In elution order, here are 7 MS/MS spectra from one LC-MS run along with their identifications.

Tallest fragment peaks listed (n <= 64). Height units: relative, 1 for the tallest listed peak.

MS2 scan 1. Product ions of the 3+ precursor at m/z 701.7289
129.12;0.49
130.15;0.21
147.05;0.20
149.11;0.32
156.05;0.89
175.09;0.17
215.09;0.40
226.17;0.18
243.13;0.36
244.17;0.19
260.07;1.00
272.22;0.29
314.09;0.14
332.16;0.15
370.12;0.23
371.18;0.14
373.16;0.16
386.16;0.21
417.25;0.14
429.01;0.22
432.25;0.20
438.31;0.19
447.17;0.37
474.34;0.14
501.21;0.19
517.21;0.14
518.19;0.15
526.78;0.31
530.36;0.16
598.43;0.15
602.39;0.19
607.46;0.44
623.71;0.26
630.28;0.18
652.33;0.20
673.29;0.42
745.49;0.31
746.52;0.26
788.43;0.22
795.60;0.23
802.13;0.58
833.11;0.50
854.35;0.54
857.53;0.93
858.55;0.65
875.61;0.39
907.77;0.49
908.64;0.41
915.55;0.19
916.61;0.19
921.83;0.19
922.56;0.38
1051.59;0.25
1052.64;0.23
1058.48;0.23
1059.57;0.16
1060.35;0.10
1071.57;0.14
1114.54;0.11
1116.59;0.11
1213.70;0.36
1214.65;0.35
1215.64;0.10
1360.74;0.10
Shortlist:
  TGLVLRGWPAHEGDILQIK: confident, 98%
PTMs: none | Theoretical neutral mass: 2102.1637 Da | Species: Mus musculus
Ion assignments:
129.12;0.49 "y1-H2O"
130.15;0.21 "none"
147.05;0.20 "y1"
149.11;0.32 "none"
156.05;0.89 "none"
175.09;0.17 "none"
215.09;0.40 "none"
226.17;0.18 "none"
243.13;0.36 "none"
244.17;0.19 "none"
260.07;1.00 "y2"
272.22;0.29 "b3"
314.09;0.14 "none"
332.16;0.15 "none"
370.12;0.23 "none"
371.18;0.14 "none"
373.16;0.16 "none"
386.16;0.21 "none"
417.25;0.14 "none"
429.01;0.22 "none"
432.25;0.20 "none"
438.31;0.19 "none"
447.17;0.37 "none"
474.34;0.14 "none"
501.21;0.19 "y4"
517.21;0.14 "none"
518.19;0.15 "none"
526.78;0.31 "y9 2+ or b10 2+"
530.36;0.16 "none"
598.43;0.15 "none"
602.39;0.19 "none"
607.46;0.44 "none"
623.71;0.26 "none"
630.28;0.18 "none"
652.33;0.20 "none"
673.29;0.42 "none"
745.49;0.31 "b14 2+"
746.52;0.26 "none"
788.43;0.22 "none"
795.60;0.23 "none"
802.13;0.58 "b15 2+"
833.11;0.50 "none"
854.35;0.54 "none"
857.53;0.93 "none"
858.55;0.65 "none"
875.61;0.39 "none"
907.77;0.49 "none"
908.64;0.41 "none"
915.55;0.19 "y8"
916.61;0.19 "none"
921.83;0.19 "none"
922.56;0.38 "b17 2+"
1051.59;0.25 "b10"
1052.64;0.23 "none"
1058.48;0.23 "none"
1059.57;0.16 "none"
1060.35;0.10 "none"
1071.57;0.14 "none"
1114.54;0.11 "none"
1116.59;0.11 "none"
1213.70;0.36 "none"
1214.65;0.35 "none"
1215.64;0.10 "none"
1360.74;0.10 "none"

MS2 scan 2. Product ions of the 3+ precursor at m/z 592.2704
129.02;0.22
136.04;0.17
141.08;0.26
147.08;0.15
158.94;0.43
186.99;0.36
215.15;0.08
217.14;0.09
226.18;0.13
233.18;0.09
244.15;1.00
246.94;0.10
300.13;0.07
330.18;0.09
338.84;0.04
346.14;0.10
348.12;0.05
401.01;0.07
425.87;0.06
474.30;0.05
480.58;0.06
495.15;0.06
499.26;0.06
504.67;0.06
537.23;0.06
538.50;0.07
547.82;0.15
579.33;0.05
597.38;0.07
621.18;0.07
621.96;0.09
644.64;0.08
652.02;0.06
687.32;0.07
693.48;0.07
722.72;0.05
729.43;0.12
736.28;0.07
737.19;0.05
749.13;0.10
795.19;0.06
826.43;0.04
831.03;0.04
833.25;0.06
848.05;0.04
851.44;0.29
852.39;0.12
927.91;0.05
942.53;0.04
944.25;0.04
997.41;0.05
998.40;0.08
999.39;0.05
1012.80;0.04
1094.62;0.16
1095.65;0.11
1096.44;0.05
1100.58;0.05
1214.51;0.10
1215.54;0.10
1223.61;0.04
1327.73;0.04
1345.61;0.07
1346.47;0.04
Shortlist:
  GEMDTFPTFKFDDPK: confident, 99%
PTMs: none | Theoretical neutral mass: 1773.7920 Da | Species: Mus musculus
Ion assignments:
129.02;0.22 "y1-H2O"
136.04;0.17 "none"
141.08;0.26 "none"
147.08;0.15 "y1"
158.94;0.43 "a2"
186.99;0.36 "b2"
215.15;0.08 "none"
217.14;0.09 "b4 2+"
226.18;0.13 "y2-H2O"
233.18;0.09 "none"
244.15;1.00 "y2"
246.94;0.10 "none"
300.13;0.07 "b3-H2O"
330.18;0.09 "none"
338.84;0.04 "none"
346.14;0.10 "none"
348.12;0.05 "none"
401.01;0.07 "none"
425.87;0.06 "none"
474.30;0.05 "y4"
480.58;0.06 "none"
495.15;0.06 "none"
499.26;0.06 "y8 2+"
504.67;0.06 "b9-H2O 2+"
537.23;0.06 "none"
538.50;0.07 "none"
547.82;0.15 "y9 2+"
579.33;0.05 "none"
597.38;0.07 "none"
621.18;0.07 "none"
621.96;0.09 "none"
644.64;0.08 "none"
652.02;0.06 "none"
687.32;0.07 "none"
693.48;0.07 "none"
722.72;0.05 "none"
729.43;0.12 "y12 2+"
736.28;0.07 "none"
737.19;0.05 "none"
749.13;0.10 "y6"
795.19;0.06 "y13 2+"
826.43;0.04 "none"
831.03;0.04 "none"
833.25;0.06 "none"
848.05;0.04 "none"
851.44;0.29 "none"
852.39;0.12 "none"
927.91;0.05 "none"
942.53;0.04 "none"
944.25;0.04 "none"
997.41;0.05 "y8"
998.40;0.08 "none"
999.39;0.05 "none"
1012.80;0.04 "none"
1094.62;0.16 "y9"
1095.65;0.11 "y9 iso1"
1096.44;0.05 "none"
1100.58;0.05 "none"
1214.51;0.10 "none"
1215.54;0.10 "none"
1223.61;0.04 "y10-H2O"
1327.73;0.04 "none"
1345.61;0.07 "none"
1346.47;0.04 "none"

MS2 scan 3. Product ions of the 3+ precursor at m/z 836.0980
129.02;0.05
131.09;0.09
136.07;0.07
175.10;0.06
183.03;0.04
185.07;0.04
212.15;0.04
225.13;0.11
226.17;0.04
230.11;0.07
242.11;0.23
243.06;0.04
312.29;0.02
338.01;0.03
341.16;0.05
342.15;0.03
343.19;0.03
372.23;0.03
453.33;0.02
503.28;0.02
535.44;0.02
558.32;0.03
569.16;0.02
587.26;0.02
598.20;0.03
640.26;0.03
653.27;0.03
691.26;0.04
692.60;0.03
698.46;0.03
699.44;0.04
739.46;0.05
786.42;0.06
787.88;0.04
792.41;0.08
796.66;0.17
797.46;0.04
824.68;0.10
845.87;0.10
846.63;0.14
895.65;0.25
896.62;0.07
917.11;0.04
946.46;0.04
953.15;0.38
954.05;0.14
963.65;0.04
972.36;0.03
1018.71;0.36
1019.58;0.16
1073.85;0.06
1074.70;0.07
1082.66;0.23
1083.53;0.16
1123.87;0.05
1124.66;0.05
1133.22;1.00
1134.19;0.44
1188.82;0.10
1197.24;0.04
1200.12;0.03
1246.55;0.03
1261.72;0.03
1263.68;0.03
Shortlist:
  IQTQMDVVNAFQSGSSIQGALRR: fairly confident, 90%
PTMs: none | Theoretical neutral mass: 2505.2758 Da | Species: Mus musculus
Ion assignments:
129.02;0.05 "none"
131.09;0.09 "none"
136.07;0.07 "none"
175.10;0.06 "y1"
183.03;0.04 "none"
185.07;0.04 "none"
212.15;0.04 "none"
225.13;0.11 "b2-NH3"
226.17;0.04 "none"
230.11;0.07 "none"
242.11;0.23 "b2"
243.06;0.04 "none"
312.29;0.02 "none"
338.01;0.03 "none"
341.16;0.05 "none"
342.15;0.03 "none"
343.19;0.03 "b3"
372.23;0.03 "none"
453.33;0.02 "b4-H2O"
503.28;0.02 "none"
535.44;0.02 "none"
558.32;0.03 "none"
569.16;0.02 "none"
587.26;0.02 "none"
598.20;0.03 "none"
640.26;0.03 "none"
653.27;0.03 "none"
691.26;0.04 "none"
692.60;0.03 "none"
698.46;0.03 "none"
699.44;0.04 "none"
739.46;0.05 "y14 2+"
786.42;0.06 "none"
787.88;0.04 "none"
792.41;0.08 "none"
796.66;0.17 "y15 2+"
797.46;0.04 "none"
824.68;0.10 "none"
845.87;0.10 "y16 2+"
846.63;0.14 "none"
895.65;0.25 "y17 2+"
896.62;0.07 "none"
917.11;0.04 "none"
946.46;0.04 "none"
953.15;0.38 "y18 2+"
954.05;0.14 "none"
963.65;0.04 "none"
972.36;0.03 "none"
1018.71;0.36 "y19 2+"
1019.58;0.16 "none"
1073.85;0.06 "none"
1074.70;0.07 "none"
1082.66;0.23 "y20 2+"
1083.53;0.16 "none"
1123.87;0.05 "none"
1124.66;0.05 "none"
1133.22;1.00 "y21 2+"
1134.19;0.44 "none"
1188.82;0.10 "none"
1197.24;0.04 "y22 2+"
1200.12;0.03 "none"
1246.55;0.03 "none"
1261.72;0.03 "none"
1263.68;0.03 "none"

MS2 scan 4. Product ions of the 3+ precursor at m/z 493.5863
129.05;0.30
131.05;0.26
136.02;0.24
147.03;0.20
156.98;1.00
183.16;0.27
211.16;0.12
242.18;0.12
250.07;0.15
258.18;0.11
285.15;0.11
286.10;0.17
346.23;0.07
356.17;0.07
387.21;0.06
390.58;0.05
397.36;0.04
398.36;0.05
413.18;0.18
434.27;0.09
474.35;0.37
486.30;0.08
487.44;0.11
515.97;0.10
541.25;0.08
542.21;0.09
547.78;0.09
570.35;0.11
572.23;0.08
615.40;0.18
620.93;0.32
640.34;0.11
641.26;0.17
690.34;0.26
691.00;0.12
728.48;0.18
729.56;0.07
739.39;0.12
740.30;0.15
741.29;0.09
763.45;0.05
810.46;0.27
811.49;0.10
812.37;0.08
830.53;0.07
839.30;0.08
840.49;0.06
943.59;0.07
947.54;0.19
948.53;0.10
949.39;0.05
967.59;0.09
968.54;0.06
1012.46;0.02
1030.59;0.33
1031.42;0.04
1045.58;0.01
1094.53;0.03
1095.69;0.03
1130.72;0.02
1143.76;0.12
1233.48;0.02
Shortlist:
  VGDIFHAVVQYCK: confident, 99%
PTMs: none | Theoretical neutral mass: 1477.7388 Da | Species: Mus musculus
Ion assignments:
129.05;0.30 "a2 or y1-H2O"
131.05;0.26 "none"
136.02;0.24 "Y immonium"
147.03;0.20 "y1"
156.98;1.00 "b2"
183.16;0.27 "none"
211.16;0.12 "none"
242.18;0.12 "none"
250.07;0.15 "y2"
258.18;0.11 "none"
285.15;0.11 "none"
286.10;0.17 "none"
346.23;0.07 "none"
356.17;0.07 "none"
387.21;0.06 "none"
390.58;0.05 "none"
397.36;0.04 "none"
398.36;0.05 "none"
413.18;0.18 "y3"
434.27;0.09 "none"
474.35;0.37 "y8 2+"
486.30;0.08 "none"
487.44;0.11 "none"
515.97;0.10 "none"
541.25;0.08 "y4"
542.21;0.09 "none"
547.78;0.09 "y9 2+"
570.35;0.11 "none"
572.23;0.08 "none"
615.40;0.18 "b11 2+"
620.93;0.32 "none"
640.34;0.11 "y5"
641.26;0.17 "none"
690.34;0.26 "y12 2+"
691.00;0.12 "none"
728.48;0.18 "none"
729.56;0.07 "none"
739.39;0.12 "y6"
740.30;0.15 "b7"
741.29;0.09 "b7 iso1"
763.45;0.05 "none"
810.46;0.27 "y7"
811.49;0.10 "y7 iso1"
812.37;0.08 "none"
830.53;0.07 "none"
839.30;0.08 "b8"
840.49;0.06 "none"
943.59;0.07 "none"
947.54;0.19 "y8"
948.53;0.10 "y8 iso1"
949.39;0.05 "none"
967.59;0.09 "none"
968.54;0.06 "none"
1012.46;0.02 "none"
1030.59;0.33 "none"
1031.42;0.04 "none"
1045.58;0.01 "none"
1094.53;0.03 "y9"
1095.69;0.03 "y9 iso1"
1130.72;0.02 "none"
1143.76;0.12 "none"
1233.48;0.02 "none"

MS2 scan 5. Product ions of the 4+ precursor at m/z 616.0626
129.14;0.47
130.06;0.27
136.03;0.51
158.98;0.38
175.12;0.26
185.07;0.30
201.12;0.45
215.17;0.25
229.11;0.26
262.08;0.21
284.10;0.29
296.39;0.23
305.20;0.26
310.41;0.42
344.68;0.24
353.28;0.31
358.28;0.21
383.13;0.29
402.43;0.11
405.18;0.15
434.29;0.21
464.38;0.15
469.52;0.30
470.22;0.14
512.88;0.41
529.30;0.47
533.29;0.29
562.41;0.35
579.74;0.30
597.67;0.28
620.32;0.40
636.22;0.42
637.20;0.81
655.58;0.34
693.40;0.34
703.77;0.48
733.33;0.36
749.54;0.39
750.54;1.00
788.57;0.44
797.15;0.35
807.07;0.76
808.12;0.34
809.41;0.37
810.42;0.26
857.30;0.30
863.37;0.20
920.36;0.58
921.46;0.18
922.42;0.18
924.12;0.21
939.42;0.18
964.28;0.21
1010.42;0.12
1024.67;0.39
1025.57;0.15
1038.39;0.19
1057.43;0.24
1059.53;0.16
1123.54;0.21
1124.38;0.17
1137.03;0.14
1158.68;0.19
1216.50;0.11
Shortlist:
  QGHWQIVDLLLTHGADVNMADK: confident, 98%
PTMs: none | Theoretical neutral mass: 2460.2220 Da | Species: Mus musculus
Ion assignments:
129.14;0.47 "y1-H2O"
130.06;0.27 "none"
136.03;0.51 "none"
158.98;0.38 "W immonium"
175.12;0.26 "none"
185.07;0.30 "none"
201.12;0.45 "none"
215.17;0.25 "none"
229.11;0.26 "none"
262.08;0.21 "y2"
284.10;0.29 "none"
296.39;0.23 "none"
305.20;0.26 "b3-H2O"
310.41;0.42 "none"
344.68;0.24 "none"
353.28;0.31 "none"
358.28;0.21 "none"
383.13;0.29 "none"
402.43;0.11 "none"
405.18;0.15 "none"
434.29;0.21 "none"
464.38;0.15 "y4"
469.52;0.30 "none"
470.22;0.14 "none"
512.88;0.41 "none"
529.30;0.47 "y10 2+"
533.29;0.29 "none"
562.41;0.35 "none"
579.74;0.30 "y11 2+"
597.67;0.28 "none"
620.32;0.40 "none"
636.22;0.42 "y12 2+"
637.20;0.81 "b5"
655.58;0.34 "none"
693.40;0.34 "none"
703.77;0.48 "none"
733.33;0.36 "none"
749.54;0.39 "y14 2+"
750.54;1.00 "none"
788.57;0.44 "none"
797.15;0.35 "none"
807.07;0.76 "y15 2+"
808.12;0.34 "none"
809.41;0.37 "none"
810.42;0.26 "none"
857.30;0.30 "none"
863.37;0.20 "y8"
920.36;0.58 "y9"
921.46;0.18 "y9 iso1"
922.42;0.18 "none"
924.12;0.21 "none"
939.42;0.18 "none"
964.28;0.21 "b8"
1010.42;0.12 "none"
1024.67;0.39 "none"
1025.57;0.15 "none"
1038.39;0.19 "none"
1057.43;0.24 "y10"
1059.53;0.16 "b9-H2O"
1123.54;0.21 "none"
1124.38;0.17 "none"
1137.03;0.14 "none"
1158.68;0.19 "none"
1216.50;0.11 "none"

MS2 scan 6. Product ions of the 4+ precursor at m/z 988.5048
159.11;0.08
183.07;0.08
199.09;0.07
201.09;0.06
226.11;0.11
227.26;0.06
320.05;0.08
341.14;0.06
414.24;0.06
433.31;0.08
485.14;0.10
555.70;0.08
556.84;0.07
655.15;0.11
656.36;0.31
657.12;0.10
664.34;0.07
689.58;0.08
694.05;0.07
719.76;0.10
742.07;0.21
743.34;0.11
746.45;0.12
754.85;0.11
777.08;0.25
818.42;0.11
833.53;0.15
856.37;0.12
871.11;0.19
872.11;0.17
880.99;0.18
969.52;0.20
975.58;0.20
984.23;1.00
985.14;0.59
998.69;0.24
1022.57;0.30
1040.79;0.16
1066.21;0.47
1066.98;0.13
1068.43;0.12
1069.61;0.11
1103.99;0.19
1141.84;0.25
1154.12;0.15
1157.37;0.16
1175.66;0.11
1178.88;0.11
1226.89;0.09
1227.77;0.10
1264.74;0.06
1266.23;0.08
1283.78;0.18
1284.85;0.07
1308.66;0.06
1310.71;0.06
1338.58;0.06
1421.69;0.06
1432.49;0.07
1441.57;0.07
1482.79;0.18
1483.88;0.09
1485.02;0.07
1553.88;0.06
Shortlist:
  VTAVDADAGHNAWLSYSLLPQSTAPGLFLVSAHTGEVR: fairly confident, 90%
PTMs: none | Theoretical neutral mass: 3949.9963 Da | Species: Mus musculus
Ion assignments:
159.11;0.08 "W immonium"
183.07;0.08 "b2-H2O"
199.09;0.07 "none"
201.09;0.06 "b2"
226.11;0.11 "none"
227.26;0.06 "none"
320.05;0.08 "none"
341.14;0.06 "none"
414.24;0.06 "none"
433.31;0.08 "none"
485.14;0.10 "none"
555.70;0.08 "none"
556.84;0.07 "none"
655.15;0.11 "none"
656.36;0.31 "y19 3+"
657.12;0.10 "none"
664.34;0.07 "none"
689.58;0.08 "none"
694.05;0.07 "none"
719.76;0.10 "none"
742.07;0.21 "y14 2+"
743.34;0.11 "b8"
746.45;0.12 "none"
754.85;0.11 "b15 2+ or y22-H2O 3+"
777.08;0.25 "none"
818.42;0.11 "none"
833.53;0.15 "none"
856.37;0.12 "y8"
871.11;0.19 "none"
872.11;0.17 "none"
880.99;0.18 "none"
969.52;0.20 "none"
975.58;0.20 "none"
984.23;1.00 "none"
985.14;0.59 "none"
998.69;0.24 "none"
1022.57;0.30 "none"
1040.79;0.16 "y20 2+"
1066.21;0.47 "none"
1066.98;0.13 "none"
1068.43;0.12 "y10"
1069.61;0.11 "none"
1103.99;0.19 "none"
1141.84;0.25 "none"
1154.12;0.15 "none"
1157.37;0.16 "none"
1175.66;0.11 "none"
1178.88;0.11 "none"
1226.89;0.09 "b36 3+ or b24-NH3 2+"
1227.77;0.10 "none"
1264.74;0.06 "none"
1266.23;0.08 "none"
1283.78;0.18 "b25 2+"
1284.85;0.07 "none"
1308.66;0.06 "b13"
1310.71;0.06 "y12-H2O"
1338.58;0.06 "none"
1421.69;0.06 "b14"
1432.49;0.07 "none"
1441.57;0.07 "none"
1482.79;0.18 "y14"
1483.88;0.09 "y14 iso1"
1485.02;0.07 "none"
1553.88;0.06 "y15"

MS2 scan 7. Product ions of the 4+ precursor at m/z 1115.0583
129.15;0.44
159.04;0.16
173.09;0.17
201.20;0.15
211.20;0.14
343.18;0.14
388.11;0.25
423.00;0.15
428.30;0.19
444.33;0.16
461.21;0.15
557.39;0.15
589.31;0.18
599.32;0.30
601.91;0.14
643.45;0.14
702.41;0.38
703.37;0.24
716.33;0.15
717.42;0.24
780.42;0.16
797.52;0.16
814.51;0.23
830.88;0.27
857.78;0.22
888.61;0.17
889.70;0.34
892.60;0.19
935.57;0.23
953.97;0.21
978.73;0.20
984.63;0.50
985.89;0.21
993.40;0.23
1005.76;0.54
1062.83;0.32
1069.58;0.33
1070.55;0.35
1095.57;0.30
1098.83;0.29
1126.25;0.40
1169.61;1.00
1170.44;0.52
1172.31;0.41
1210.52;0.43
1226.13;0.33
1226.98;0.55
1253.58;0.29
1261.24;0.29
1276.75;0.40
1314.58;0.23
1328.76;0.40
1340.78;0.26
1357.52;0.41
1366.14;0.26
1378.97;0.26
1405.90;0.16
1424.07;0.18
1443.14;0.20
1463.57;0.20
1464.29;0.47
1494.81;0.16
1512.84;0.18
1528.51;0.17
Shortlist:
  [Gln->pyro-Glu]-QYLSNLELEMDEESLQTLSLQCEPATSTLPKNPGDKKPVK: fairly confident, 90%
PTMs: cyclisation to pyroglutamate on the N-terminus | Theoretical neutral mass: 4456.2029 Da | Species: Mus musculus
Ion assignments:
129.15;0.44 "y1-H2O"
159.04;0.16 "none"
173.09;0.17 "none"
201.20;0.15 "none"
211.20;0.14 "none"
343.18;0.14 "y3"
388.11;0.25 "b3"
423.00;0.15 "none"
428.30;0.19 "none"
444.33;0.16 "none"
461.21;0.15 "none"
557.39;0.15 "none"
589.31;0.18 "b5"
599.32;0.30 "y5"
601.91;0.14 "none"
643.45;0.14 "none"
702.41;0.38 "b6"
703.37;0.24 "none"
716.33;0.15 "none"
717.42;0.24 "none"
780.42;0.16 "none"
797.52;0.16 "none"
814.51;0.23 "b7-NH3"
830.88;0.27 "none"
857.78;0.22 "none"
888.61;0.17 "none"
889.70;0.34 "y17 2+ or b15 2+"
892.60;0.19 "none"
935.57;0.23 "none"
953.97;0.21 "none"
978.73;0.20 "none"
984.63;0.50 "none"
985.89;0.21 "none"
993.40;0.23 "none"
1005.76;0.54 "y19 2+"
1062.83;0.32 "none"
1069.58;0.33 "y20 2+"
1070.55;0.35 "none"
1095.57;0.30 "none"
1098.83;0.29 "none"
1126.25;0.40 "y21 2+"
1169.61;1.00 "y22 2+"
1170.44;0.52 "none"
1172.31;0.41 "y32 3+"
1210.52;0.43 "none"
1226.13;0.33 "y23 2+"
1226.98;0.55 "none"
1253.58;0.29 "none"
1261.24;0.29 "none"
1276.75;0.40 "y24 2+"
1314.58;0.23 "none"
1328.76;0.40 "y36 3+"
1340.78;0.26 "b23 2+ or y25 2+"
1357.52;0.41 "y37 3+"
1366.14;0.26 "none"
1378.97;0.26 "none"
1405.90;0.16 "none"
1424.07;0.18 "none"
1443.14;0.20 "none"
1463.57;0.20 "none"
1464.29;0.47 "none"
1494.81;0.16 "none"
1512.84;0.18 "none"
1528.51;0.17 "none"

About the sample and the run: This one is from Mus musculus. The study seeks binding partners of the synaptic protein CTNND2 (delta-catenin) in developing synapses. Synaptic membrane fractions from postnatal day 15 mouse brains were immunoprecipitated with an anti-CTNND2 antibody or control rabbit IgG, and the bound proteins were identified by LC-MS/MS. Brain subcellular fractionation gave CHAPS-solubilised synaptic membranes; co-IP used anti-CTNND2 or IgG cross-linked to protein G magnetic beads; on-bead trypsin/LysC digestion; C18 StageTip desalting; LC-MS/MS on an Orbitrap Fusion. The sample: strain: Swiss; material: brain synaptic membrane fraction; time: postnatal day 15. Digest: trypsin. Instrument: Orbitrap Fusion, HCD. Fragment tolerance: 0.5 m/z.